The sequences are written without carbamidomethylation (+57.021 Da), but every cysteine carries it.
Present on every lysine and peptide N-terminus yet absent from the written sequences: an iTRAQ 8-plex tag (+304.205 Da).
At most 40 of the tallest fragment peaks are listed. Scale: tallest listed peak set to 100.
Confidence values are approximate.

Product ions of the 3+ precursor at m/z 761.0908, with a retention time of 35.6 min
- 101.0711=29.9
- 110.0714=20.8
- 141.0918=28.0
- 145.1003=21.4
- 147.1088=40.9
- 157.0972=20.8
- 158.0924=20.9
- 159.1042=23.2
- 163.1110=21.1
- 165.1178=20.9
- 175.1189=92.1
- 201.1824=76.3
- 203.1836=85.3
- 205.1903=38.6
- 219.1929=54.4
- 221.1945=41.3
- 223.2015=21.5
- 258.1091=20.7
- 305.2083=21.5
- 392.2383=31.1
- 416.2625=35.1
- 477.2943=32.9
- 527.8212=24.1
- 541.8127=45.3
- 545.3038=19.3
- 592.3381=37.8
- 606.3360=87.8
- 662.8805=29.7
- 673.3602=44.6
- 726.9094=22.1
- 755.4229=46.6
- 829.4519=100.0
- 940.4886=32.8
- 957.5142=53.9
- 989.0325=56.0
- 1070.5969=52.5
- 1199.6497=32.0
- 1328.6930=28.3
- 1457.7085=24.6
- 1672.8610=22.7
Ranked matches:
1) SKEEELQGVQEQLR (99%)
Modifications: only the fixed ones
Chemical formula: C83[13C]14H165N27[15N]2O33
Precursor error: -1.3 ppm
Backbone bonds with an ion: 12 of 13
Measured neutral mass: 2280.251 Da
Stretches of unproven order: Q12-L13
Ions assigned:
- 101.0711=29.9 "imm Q"
- 110.0714=20.8 "none"
- 141.0918=28.0 "none"
- 145.1003=21.4 "none"
- 147.1088=40.9 "none"
- 157.0972=20.8 "int GV"
- 158.0924=20.9 "y1-NH3"
- 159.1042=23.2 "none"
- 163.1110=21.1 "none"
- 165.1178=20.9 "none"
- 175.1189=92.1 "y1"
- 201.1824=76.3 "none"
- 203.1836=85.3 "none"
- 205.1903=38.6 "none"
- 219.1929=54.4 "none"
- 221.1945=41.3 "none"
- 223.2015=21.5 "none"
- 258.1091=20.7 "int QE"
- 305.2083=21.5 "none"
- 392.2383=31.1 "b1"
- 416.2625=35.1 "y3"
- 477.2943=32.9 "b3 2+"
- 527.8212=24.1 "none"
- 541.8127=45.3 "b4 2+"
- 545.3038=19.3 "y4"
- 592.3381=37.8 "none"
- 606.3360=87.8 "b5 2+"
- 662.8805=29.7 "b6 2+"
- 673.3602=44.6 "y5"
- 726.9094=22.1 "b7 2+"
- 755.4229=46.6 "b8 2+"
- 829.4519=100.0 "y7"
- 940.4886=32.8 "y8-NH3"
- 957.5142=53.9 "y8"
- 989.0325=56.0 "b12-NH3 2+"
- 1070.5969=52.5 "y9"
- 1199.6497=32.0 "y10"
- 1328.6930=28.3 "y11"
- 1457.7085=24.6 "y12"
- 1672.8610=22.7 "none"

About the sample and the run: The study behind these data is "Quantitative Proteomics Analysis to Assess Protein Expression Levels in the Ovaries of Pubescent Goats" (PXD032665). Organism(s): Capra hircus. Sample details: strain: Anhui white goat; material: ovary; itraq mix: prepubertal and pubertal ovaries. Cleaved with trypsin. For these measurements the instrument was Q Exactive HF.